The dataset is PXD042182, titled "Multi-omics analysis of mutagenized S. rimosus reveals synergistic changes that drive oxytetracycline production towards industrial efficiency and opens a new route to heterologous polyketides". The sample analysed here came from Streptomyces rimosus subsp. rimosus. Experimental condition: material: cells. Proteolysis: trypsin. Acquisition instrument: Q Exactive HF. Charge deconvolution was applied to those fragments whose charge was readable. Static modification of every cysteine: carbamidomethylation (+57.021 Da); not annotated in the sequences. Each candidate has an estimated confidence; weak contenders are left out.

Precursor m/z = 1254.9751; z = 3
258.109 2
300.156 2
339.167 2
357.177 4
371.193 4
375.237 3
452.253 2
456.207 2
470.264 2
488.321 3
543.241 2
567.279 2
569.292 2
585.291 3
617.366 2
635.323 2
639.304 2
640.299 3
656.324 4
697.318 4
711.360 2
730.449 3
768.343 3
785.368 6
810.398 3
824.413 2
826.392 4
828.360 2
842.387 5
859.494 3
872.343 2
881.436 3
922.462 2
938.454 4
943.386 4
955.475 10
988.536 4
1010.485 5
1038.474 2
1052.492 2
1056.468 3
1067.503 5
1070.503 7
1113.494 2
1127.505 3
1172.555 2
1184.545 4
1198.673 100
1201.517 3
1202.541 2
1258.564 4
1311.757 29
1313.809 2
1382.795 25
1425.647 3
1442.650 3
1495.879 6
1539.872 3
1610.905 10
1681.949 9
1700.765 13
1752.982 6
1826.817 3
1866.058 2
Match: ELNIDAEGIDMGPSPTDAALAADLALPIEELELTVR [very strong, 99%]
Modified residues: none
Molecular formula: C163H268N40O59S
Calculated mass: 3761.8921 Da
Share of listed intensity explained: 77%
Protein: DNA-directed RNA polymerase subunit alpha (rpoA, A0ABY3Z5Y0)
Organism: Streptomyces rimosus
Precursor neutral mass: 3761.903 Da
Order not shown by the fragments: E1-N3, M11-G12, P13-S14, P15-A18, P27-I28, T34-R36
Assigned peaks: 375.237 is y3 +TVR; 488.321 is y4 +L; 617.366 is y5 +E; 730.449 is y6 +L; 859.494 is y7 +E; 988.536 is y8 +E; 1198.673 is y10 +PI; 1311.757 is y11 +L; 1382.795 is y12 +A; 1495.879 is y13 +L; 1610.905 is y14 +D; 1681.949 is y15 +A; 1752.982 is y16 +A; 1866.058 is y17 +L; 357.177 is b3 +ELN; 470.264 is b4 +I; 585.291 is b5 +D; 656.324 is b6 +A; 785.368 is b7 +E; 842.387 is b8 +G; 955.475 is b9 +I; 1070.503 is b10 +D; 1258.564 is b12 +MG; 1442.650 is b14 +PS; 1826.817 is b18; 339.167 is b3-H2O; 452.253 is b4-H2O; 567.279 is b5-H2O; 639.304 is b6-NH3; 768.343 is b7-NH3; 938.454 is b9-NH3; 1052.492 is b10-H2O; 258.109 is internal AEG; 300.156 is internal IDA; 371.193 is internal AEGI; 456.207 is internal PTDAA; 569.292 is internal PTDAAL; 711.360 is internal PIEELE